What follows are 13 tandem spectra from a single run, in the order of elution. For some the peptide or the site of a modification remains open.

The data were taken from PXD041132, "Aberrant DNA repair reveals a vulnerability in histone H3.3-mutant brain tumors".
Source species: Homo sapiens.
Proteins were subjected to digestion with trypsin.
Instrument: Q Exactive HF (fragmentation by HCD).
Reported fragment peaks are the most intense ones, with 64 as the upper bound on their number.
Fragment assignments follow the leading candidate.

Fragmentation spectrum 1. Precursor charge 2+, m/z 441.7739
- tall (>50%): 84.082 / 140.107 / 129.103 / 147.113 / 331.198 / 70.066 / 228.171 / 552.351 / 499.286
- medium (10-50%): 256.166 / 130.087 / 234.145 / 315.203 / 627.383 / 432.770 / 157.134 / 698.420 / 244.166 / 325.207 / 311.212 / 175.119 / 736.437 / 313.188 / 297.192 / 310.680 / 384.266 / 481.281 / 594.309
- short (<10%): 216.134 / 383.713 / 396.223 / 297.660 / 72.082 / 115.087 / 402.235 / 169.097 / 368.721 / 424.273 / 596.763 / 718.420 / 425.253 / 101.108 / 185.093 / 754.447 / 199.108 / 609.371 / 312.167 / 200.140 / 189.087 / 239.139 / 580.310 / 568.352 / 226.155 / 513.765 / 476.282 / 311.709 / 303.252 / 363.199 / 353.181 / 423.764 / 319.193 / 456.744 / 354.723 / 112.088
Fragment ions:
- y1 +K, 147.11
- y2 +S, 234.15
- y3 +P, 331.20
- y4 +A, 402.24
- y5 +P, 499.29
- y6 +K, 627.38
- y7 +A, 698.42
- b2 +K[+56.0262]A, 256.17
- b5 +KPA, 552.35
- b6²⁺ +P, 325.21
- b7 +S, 736.44
- b7²⁺, 368.72
- y1-H2O, 129.10
- y1-NH3, 130.09
- y2-H2O, 216.13
- y3-H2O, 313.19
- y5-H2O, 481.28
- y6-H2O, 609.37
- b2-NH3, 239.14
- b7-H2O, 718.42
- a1, 157.13
- a2, 228.17
- precursor-H2O²⁺, 432.77
- PA internal, 169.10
- PS internal, 185.09
- AK internal, 200.14
- KP internal, 226.16
- AKP internal, 297.19
- PAPS internal, 353.18
- Imm-P, 70.07
- Imm-K-NH3, 84.08
- Imm-K, 101.11
Peptide: K[+56.0262]AKPAPSK, 75%; else [+56.0262]-KAKPAPSK, 15%
Localization is not certain.

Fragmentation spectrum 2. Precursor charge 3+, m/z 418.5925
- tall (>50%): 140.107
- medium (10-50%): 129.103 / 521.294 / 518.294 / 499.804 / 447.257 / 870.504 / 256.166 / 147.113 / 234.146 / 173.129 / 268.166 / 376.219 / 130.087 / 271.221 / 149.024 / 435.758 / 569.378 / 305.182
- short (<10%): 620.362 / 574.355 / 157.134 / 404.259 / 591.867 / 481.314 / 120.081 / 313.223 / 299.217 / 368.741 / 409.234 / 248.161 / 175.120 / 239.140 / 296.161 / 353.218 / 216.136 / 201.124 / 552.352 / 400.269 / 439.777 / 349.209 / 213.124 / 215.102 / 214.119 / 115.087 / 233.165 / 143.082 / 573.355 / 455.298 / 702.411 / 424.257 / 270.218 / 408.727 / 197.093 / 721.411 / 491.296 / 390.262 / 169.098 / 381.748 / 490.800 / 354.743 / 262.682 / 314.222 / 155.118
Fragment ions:
- y1 +K, 147.11
- y2 +S, 234.15
- y3 +A, 305.18
- y4 +A, 376.22
- y5 +A, 447.26
- y6 +A, 518.29
- y7 +K[+56.0262], 702.41
- y9 +PA, 870.50
- y9²⁺, 435.76
- y10²⁺ +K, 499.80
- y11²⁺ +K[+56.0262], 591.87
- b2 +AK[+56.0262], 256.17
- b4 +KP, 481.31
- b5 +A, 552.35
- b6²⁺ +K[+56.0262], 368.74
- b7²⁺ +A, 404.26
- b8²⁺ +A, 439.78
- y1-H2O, 129.10
- y1-NH3, 130.09
- y2-H2O, 216.14
- y10-H2O²⁺, 490.80
- y10-NH3²⁺, 491.30
- b2-NH3, 239.14
- b5-NH3²⁺, 268.17
- AA-CO internal, 115.09
- AA internal, 143.08
- PA internal, 169.10
- AAA internal, 214.12
- K[+56.0262]K internal, 313.22
- PAK[+56.0262] internal, 353.22
- PAK[+56.0262]A internal, 424.26
Peptide: AK[+56.0262]KPAK[+56.0262]AAAASK, 90%
Order not fixed by the main ion series: none

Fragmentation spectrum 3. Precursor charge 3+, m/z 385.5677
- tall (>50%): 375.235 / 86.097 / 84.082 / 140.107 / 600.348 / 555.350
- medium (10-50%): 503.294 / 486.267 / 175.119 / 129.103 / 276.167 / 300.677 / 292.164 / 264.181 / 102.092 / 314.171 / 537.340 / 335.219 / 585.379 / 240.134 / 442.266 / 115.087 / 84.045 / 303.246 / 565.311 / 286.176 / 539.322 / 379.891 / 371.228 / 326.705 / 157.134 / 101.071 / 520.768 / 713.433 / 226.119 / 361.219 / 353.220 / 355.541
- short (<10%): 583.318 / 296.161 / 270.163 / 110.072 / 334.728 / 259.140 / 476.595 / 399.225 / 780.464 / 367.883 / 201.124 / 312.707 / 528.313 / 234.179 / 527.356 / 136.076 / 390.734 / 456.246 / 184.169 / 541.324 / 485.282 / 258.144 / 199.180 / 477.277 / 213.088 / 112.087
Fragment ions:
- y1 +R, 175.12
- y2 +T, 276.17
- y3 +V, 375.24
- y4 +Q, 503.29
- y5 +P, 600.35
- y5²⁺, 300.68
- y6 +L, 713.43
- b2 +KE, 258.14
- b3 +K[+56.0262], 442.27
- b4 +L, 555.35
- b5²⁺ +P, 326.71
- b6 +Q, 780.46
- b6²⁺, 390.73
- y2-NH3, 259.14
- y4-H2O, 485.28
- y4-NH3, 486.27
- y5-NH3, 583.32
- y5-NH3²⁺, 292.16
- b2-H2O, 240.13
- b4-H2O, 537.34
- a4, 527.36
- precursor-NH3³⁺, 379.89
- VT internal, 201.12
- PQ internal, 226.12
- EK[+56.0262]-CO internal, 286.18
- EK[+56.0262]-H2O internal, 296.16
- EK[+56.0262] internal, 314.17
- Imm-E-H2O, 84.05
- Imm-K-NH3, 84.08
- Imm-L/I, 86.10
- Imm-Q, 101.07
- Imm-R-NH3, 112.09
Peptide: KEK[+56.0262]LPQVTR, 80%; else K[+56.0262]EKLPQVTR, 5%
Localization is not certain.

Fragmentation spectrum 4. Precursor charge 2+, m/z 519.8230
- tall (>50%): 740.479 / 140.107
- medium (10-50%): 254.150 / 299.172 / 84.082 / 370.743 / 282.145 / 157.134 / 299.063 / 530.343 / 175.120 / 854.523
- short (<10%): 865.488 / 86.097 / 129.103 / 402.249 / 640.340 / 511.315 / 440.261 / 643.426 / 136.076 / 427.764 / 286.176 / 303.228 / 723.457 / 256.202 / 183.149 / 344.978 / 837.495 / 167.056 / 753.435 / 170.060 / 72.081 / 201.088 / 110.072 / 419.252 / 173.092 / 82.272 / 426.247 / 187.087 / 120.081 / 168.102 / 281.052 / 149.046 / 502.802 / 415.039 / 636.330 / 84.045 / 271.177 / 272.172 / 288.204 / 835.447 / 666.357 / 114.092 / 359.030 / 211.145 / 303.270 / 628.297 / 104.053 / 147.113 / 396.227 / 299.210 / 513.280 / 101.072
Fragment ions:
- y1 +R, 175.12
- y2 +L, 288.20
- y3 +N, 402.25
- y4 +K, 530.34
- y5 +L, 643.43
- y6 +P, 740.48
- y6²⁺, 370.74
- y7 +N, 854.52
- y7²⁺, 427.76
- b2 +K[+56.0262]N, 299.17
- b3 +P, 396.23
- y6-NH3, 723.46
- y7-NH3, 837.50
- y7-NH3²⁺, 419.25
- b2-NH3, 282.15
- a1, 157.13
- a2, 271.18
- precursor-NH3²⁺, 511.32
- PL-CO internal, 183.15
- PL internal, 211.15
- Imm-K-NH3, 84.08
- Imm-L/I, 86.10
Peptide: K[+56.0262]NPLKNLR, 85%
Order not fixed by the main ion series: none

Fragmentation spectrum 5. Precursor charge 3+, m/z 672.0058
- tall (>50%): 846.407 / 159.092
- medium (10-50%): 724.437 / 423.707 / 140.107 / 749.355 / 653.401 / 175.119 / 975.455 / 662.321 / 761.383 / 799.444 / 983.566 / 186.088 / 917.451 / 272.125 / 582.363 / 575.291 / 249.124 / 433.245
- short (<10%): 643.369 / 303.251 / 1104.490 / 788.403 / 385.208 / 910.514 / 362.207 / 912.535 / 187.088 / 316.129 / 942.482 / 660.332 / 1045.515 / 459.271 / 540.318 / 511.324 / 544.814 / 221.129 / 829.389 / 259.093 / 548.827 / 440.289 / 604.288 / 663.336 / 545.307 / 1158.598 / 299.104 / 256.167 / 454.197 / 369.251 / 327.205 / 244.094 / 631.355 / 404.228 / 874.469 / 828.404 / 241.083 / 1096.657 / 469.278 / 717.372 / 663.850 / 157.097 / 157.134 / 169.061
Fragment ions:
- y1 +R, 175.12
- y4 +GTA, 404.23
- y6 +GN, 575.29
- y7 +S, 662.32
- y8 +S, 749.36
- y9 +P, 846.41
- y9²⁺, 423.71
- y10 +E, 975.46
- y11 +E, 1104.49
- b2 +K[+56.0262]K[+56.0262], 369.25
- b3 +A, 440.29
- b4 +A, 511.32
- b4²⁺, 256.17
- b5 +A, 582.36
- b6 +A, 653.40
- b6²⁺, 327.21
- b7 +A, 724.44
- b8 +W, 910.51
- y9-H2O, 828.40
- y9-NH3, 829.39
- a1, 157.13
- EE-H2O internal, 241.08
- EE internal, 259.09
- PSS internal, 272.13
- WE internal, 316.13
- Imm-W, 159.09
Peptide: K[+56.0262]K[+56.0262]AAAAAWEEPSSGNGTAR, 60%; else [+56.0262]-KK[+56.0262]AAAAAWEEPSSGNGTAR, 30%
Localization is not certain.

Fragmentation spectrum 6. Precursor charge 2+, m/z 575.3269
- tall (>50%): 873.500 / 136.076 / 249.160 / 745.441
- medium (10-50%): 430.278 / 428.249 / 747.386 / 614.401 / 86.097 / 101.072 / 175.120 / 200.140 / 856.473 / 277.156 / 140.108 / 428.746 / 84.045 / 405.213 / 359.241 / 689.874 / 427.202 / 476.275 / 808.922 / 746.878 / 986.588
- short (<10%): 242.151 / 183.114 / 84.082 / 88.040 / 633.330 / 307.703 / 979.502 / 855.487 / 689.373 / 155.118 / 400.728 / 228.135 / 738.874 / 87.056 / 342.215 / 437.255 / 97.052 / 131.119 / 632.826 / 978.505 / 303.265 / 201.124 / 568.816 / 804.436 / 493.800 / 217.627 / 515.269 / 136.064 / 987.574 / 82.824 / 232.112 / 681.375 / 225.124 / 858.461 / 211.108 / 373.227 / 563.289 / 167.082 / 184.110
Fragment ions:
- y1 +R, 175.12
- y2 +K[+56.0262], 359.24
- y3 +A, 430.28
- y4 +K[+56.0262], 614.40
- y4²⁺, 307.70
- y5 +M, 745.44
- y5²⁺, 373.23
- y6 +Q, 873.50
- y6²⁺, 437.26
- y7 +L, 986.59
- y7²⁺, 493.80
- b2 +YL, 277.16
- b3 +Q, 405.21
- y2-NH3, 342.22
- y6-NH3, 856.47
- y6-NH3²⁺, 428.75
- a2, 249.16
- LQ internal, 242.15
- QMK[+56.0262]A internal, 515.27
- Imm-Q-NH3, 84.05
- Imm-L/I, 86.10
- Imm-Q, 101.07
- Imm-Y, 136.08
Peptide: YLQMK[+56.0262]AK[+56.0262]R, 90%
Order not fixed by the main ion series: none

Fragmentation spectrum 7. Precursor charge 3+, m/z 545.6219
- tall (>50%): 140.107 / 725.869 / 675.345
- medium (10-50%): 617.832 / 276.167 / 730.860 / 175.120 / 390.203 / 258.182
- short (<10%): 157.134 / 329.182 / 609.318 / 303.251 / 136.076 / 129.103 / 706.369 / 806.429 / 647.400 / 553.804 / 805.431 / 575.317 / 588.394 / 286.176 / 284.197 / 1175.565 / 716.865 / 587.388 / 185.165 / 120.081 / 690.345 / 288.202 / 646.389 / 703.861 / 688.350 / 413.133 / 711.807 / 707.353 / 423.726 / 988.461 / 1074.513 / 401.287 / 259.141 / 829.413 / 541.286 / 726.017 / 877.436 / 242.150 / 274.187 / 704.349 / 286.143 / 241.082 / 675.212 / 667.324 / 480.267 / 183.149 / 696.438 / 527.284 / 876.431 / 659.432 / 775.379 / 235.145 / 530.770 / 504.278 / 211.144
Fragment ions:
- y1 +R, 175.12
- y2 +T, 276.17
- y4 +VE, 504.28
- y5 +A, 575.32
- y6 +D, 690.35
- y7²⁺ +R, 423.73
- y8²⁺ +L, 480.27
- y9²⁺ +F, 553.80
- y10²⁺ +Q, 617.83
- y11²⁺ +D, 675.35
- y12²⁺ +T, 725.87
- b2 +K[+56.0262]T, 286.18
- b8²⁺, 530.77
- y2-NH3, 259.14
- y7-NH3, 829.41
- y10-NH3²⁺, 609.32
- y12-H2O²⁺, 716.87
- a1, 157.13
- a2, 258.18
- DAV internal, 286.14
- Imm-F, 120.08
Peptide: K[+56.0262]TDQFLRDAVETR, 90%
Order not fixed by the main ion series: V10-E11

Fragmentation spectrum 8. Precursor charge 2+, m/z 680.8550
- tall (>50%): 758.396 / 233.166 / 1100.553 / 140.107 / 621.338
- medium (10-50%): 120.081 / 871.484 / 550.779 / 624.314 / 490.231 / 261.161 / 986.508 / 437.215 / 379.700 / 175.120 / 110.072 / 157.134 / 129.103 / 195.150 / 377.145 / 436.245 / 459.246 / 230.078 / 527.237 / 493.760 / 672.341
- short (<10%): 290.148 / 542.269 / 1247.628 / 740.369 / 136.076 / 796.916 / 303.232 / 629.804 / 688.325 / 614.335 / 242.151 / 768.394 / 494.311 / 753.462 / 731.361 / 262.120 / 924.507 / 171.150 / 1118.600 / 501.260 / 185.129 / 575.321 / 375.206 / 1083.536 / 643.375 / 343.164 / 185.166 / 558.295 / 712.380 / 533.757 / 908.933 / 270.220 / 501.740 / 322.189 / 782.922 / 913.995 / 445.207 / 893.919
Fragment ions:
- y2 +RD, 290.15
- y3 +F, 437.22
- y4 +K[+56.0262], 621.34
- y5 +H, 758.40
- y5²⁺, 379.70
- y6 +I, 871.48
- y6²⁺, 436.25
- y7 +D, 986.51
- y7²⁺, 493.76
- y8 +N, 1100.55
- y8²⁺, 550.78
- y9 +F, 1247.63
- y9²⁺, 624.31
- b2 +LF, 261.16
- b3 +N, 375.21
- b4 +D, 490.23
- b6 +IH, 740.37
- b7 +K[+56.0262], 924.51
- b9²⁺ +FR, 614.34
- y8-NH3, 1083.54
- y8-NH3²⁺, 542.27
- a2, 233.17
- a6, 712.38
- precursor-NH3²⁺, 672.34
- ND internal, 230.08
- FN internal, 262.12
- HK[+56.0262] internal, 322.19
- NDI internal, 343.16
- FND internal, 377.15
- Imm-H, 110.07
- Imm-F, 120.08
Peptide: LFNDIHK[+56.0262]FRD, 90%
Order not fixed by the main ion series: none

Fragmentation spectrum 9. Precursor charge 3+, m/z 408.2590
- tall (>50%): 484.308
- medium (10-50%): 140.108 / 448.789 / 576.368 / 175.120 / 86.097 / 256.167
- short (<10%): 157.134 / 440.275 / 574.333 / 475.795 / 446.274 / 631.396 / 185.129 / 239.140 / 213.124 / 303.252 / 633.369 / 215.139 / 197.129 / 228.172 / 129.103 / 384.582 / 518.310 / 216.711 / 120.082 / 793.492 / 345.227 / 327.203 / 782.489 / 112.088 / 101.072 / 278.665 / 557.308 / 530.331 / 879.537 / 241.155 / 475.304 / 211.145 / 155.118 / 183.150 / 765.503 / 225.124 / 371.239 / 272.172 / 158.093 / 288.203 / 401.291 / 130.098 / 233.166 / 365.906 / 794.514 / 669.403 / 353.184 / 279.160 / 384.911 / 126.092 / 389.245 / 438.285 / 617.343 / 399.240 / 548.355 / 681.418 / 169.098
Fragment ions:
- y1 +R, 175.12
- y2 +L, 288.20
- y3 +L, 401.29
- y4 +E, 530.33
- y7²⁺ +PLR, 448.79
- y8²⁺ +A, 484.31
- y9²⁺ +K[+56.0262], 576.37
- y9³⁺, 384.58
- b2 +AK[+56.0262], 256.17
- b3 +A, 327.20
- y1-NH3, 158.09
- y5-NH3, 669.40
- y6-NH3, 782.49
- y7-NH3, 879.54
- y7-NH3²⁺, 440.28
- y8-H2O²⁺, 475.30
- y8-NH3²⁺, 475.80
- b2-NH3, 239.14
- a2, 228.17
- AP internal, 169.10
- PL-CO internal, 183.15
- PL internal, 211.15
- APLR internal, 438.29
- Imm-L/I, 86.10
- Imm-R-NH3, 112.09
Peptide: AK[+56.0262]APLRELLR, 90%
Order not fixed by the main ion series: P4-R6

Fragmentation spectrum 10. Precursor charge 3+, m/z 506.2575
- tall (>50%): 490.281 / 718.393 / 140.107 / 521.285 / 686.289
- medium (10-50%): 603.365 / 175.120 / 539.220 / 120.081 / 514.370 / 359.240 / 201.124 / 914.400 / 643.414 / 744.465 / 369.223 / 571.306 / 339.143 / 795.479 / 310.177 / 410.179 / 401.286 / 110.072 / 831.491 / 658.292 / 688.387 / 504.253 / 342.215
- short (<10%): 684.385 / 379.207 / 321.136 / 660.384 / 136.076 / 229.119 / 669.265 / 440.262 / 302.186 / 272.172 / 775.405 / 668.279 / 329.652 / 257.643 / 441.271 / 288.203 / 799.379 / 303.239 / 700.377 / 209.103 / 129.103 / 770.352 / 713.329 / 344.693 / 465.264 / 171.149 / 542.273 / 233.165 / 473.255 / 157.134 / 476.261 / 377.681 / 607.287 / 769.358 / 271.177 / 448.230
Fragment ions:
- y1 +R, 175.12
- y2 +K[+56.0262], 359.24
- y3 +M, 490.28
- y4 +I, 603.37
- y4²⁺, 302.19
- y5 +D, 718.39
- b3 +NSH, 339.14
- b4 +A, 410.18
- b5 +E, 539.22
- b6 +F, 686.29
- b7 +L, 799.38
- b8 +D, 914.40
- y2-NH3, 342.22
- y3-NH3, 473.26
- y5-H2O, 700.38
- b6-H2O, 668.28
- b6-NH3, 669.27
- a6, 658.29
- LD-CO internal, 201.12
- HA internal, 209.10
- LD internal, 229.12
- Imm-H, 110.07
- Imm-F, 120.08
Peptide: NSHAEFLDIMK[+56.0262]R, 90%
Order not fixed by the main ion series: N1-H3

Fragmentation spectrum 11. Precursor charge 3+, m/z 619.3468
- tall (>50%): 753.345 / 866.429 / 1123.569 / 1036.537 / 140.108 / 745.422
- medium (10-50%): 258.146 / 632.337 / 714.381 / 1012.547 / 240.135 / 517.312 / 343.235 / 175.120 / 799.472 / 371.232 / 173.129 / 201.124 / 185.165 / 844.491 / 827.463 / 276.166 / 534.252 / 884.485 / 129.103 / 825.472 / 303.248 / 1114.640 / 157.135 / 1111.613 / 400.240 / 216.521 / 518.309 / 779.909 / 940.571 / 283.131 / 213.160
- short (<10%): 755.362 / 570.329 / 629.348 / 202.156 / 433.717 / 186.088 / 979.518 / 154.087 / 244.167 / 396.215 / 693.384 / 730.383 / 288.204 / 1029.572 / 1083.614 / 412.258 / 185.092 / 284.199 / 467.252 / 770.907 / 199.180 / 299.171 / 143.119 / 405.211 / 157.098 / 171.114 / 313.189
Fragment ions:
- y1 +R, 175.12
- y4 +TGK[+56.0262], 517.31
- y5 +D, 632.34
- y6 +L, 745.42
- y7 +V, 844.49
- y9 +GQ, 1029.57
- b6, 714.38
- b7 +L, 827.46
- b8 +G, 884.49
- b9 +Q, 1012.55
- b10 +V, 1111.61
- a7, 799.47
- a10, 1083.61
- LGQ internal, 299.17
Peptide: SREVLELGQVLDTGK[+56.0262]R, 90%
Order not fixed by the main ion series: S1-E6, T13-K15

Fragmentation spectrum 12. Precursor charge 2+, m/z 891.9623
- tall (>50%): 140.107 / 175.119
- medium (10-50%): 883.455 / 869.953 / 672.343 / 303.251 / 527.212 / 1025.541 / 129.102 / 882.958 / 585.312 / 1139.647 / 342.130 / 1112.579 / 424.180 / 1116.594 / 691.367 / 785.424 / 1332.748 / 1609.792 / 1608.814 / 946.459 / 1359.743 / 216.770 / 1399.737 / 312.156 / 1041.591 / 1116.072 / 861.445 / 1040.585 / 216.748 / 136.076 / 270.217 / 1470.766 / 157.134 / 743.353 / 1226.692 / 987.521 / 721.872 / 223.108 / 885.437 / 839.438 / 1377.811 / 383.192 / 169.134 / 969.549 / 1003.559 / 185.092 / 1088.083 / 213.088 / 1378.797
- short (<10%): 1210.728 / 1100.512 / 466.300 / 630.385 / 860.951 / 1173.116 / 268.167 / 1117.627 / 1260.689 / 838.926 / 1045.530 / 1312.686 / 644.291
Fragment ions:
- y1 +R, 175.12
- y8, 1025.54
- y9 +S, 1112.58
- y11 +SL, 1312.69
- y12 +S, 1399.74
- y13 +A, 1470.77
- y14²⁺ +V, 785.42
- b2 +DP, 213.09
- b3 +V, 312.16
- b4 +A, 383.19
- y12-H2O²⁺, 691.37
- a2, 185.09
- precursor-NH3²⁺, 882.96
- PVA internal, 268.17
- Imm-Y, 136.08
- precursor-NH3²⁺ isotope, 883.46
Peptide: DPVASSLSPYFGTK[+56.0262]TR as its M+1 isotope, 40%

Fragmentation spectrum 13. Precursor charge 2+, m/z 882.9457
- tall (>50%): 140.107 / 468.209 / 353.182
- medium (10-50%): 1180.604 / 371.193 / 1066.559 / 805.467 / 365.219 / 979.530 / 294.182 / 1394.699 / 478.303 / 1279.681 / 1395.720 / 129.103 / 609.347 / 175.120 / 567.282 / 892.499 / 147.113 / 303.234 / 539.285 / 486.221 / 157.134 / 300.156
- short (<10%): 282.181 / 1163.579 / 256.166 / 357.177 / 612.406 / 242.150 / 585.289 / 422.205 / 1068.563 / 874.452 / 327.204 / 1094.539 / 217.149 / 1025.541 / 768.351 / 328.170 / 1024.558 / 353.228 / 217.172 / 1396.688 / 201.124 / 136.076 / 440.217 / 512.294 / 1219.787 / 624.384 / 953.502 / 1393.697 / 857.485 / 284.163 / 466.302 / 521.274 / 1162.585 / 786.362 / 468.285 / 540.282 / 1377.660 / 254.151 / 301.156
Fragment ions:
- y1 +K, 147.11
- y2 +F, 294.18
- y3 +A, 365.22
- y4 +L, 478.30
- y5 +M, 609.35
- y7 +PV, 805.47
- y8 +S, 892.50
- y9 +S, 979.53
- y10 +S, 1066.56
- y11 +N, 1180.60
- y12 +V, 1279.68
- y13 +D, 1394.70
- b3 +EGK[+56.0262], 371.19
- b4 +D, 486.22
- b5 +V, 585.29
- b7 +NS, 786.36
- y1-H2O, 129.10
- y11-H2O, 1162.59
- y11-NH3, 1163.58
- b3-H2O, 353.18
- b4-H2O, 468.21
- b5-H2O, 567.28
- b7-H2O, 768.35
- GK[+56.0262] internal, 242.15
- SPV internal, 284.16
- K[+56.0262]D internal, 300.16
- PVM internal, 328.17
- GK[+56.0262]D internal, 357.18
- PVMLA internal, 512.29
Peptide: EGK[+56.0262]DVNSSSPVMLAFK, 90%
Order not fixed by the main ion series: E1-K3, P10-V11